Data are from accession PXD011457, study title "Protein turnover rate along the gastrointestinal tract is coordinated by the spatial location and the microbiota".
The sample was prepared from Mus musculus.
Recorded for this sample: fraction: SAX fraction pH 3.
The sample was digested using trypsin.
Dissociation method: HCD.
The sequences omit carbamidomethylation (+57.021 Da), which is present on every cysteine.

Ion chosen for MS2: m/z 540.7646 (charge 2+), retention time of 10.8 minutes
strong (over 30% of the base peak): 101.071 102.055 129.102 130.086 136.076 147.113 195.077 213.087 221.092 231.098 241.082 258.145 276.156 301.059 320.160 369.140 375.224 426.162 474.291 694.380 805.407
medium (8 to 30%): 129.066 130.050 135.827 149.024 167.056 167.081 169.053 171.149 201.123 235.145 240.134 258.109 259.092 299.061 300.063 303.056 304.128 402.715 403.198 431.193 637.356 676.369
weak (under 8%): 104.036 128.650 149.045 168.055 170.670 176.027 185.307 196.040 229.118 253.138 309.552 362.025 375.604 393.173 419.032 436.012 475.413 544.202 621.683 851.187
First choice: EEQGYVVEK
Confidence: confident, 99%
Runners-up: none close
Formula: C47H73N11O18
Cleavages seen: 7 of 8
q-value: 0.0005
Protein match: GRIP and coiled-coil domain-containing protein 2 (Gcc2, Q8CHG3)
Protein positions: 390-398
Order taken from the database: none
Peak assignments:
ion	m/z
y(1)	147.11
y(2)	276.16
y(3)	375.22
y(4)	474.29
y(5)	637.36
y(6)	694.38
b(2)	259.09
y(1)-18	129.10
y(1)-17	130.09
y(2)-18	258.15
y(6)-18	676.37
y(7)-17	805.41
y(7)-18^2+	402.72
b(2)-18	241.08
b(3)-18	369.14
b(4)-18	426.16
a(1)	102.06
a(2)	231.10
int(VE-28)	201.12
int(GY)	221.09
int(VE)	229.12
int(EQ)	258.11
int(GYV)	320.16
Q immonium	101.07
Y immonium	136.08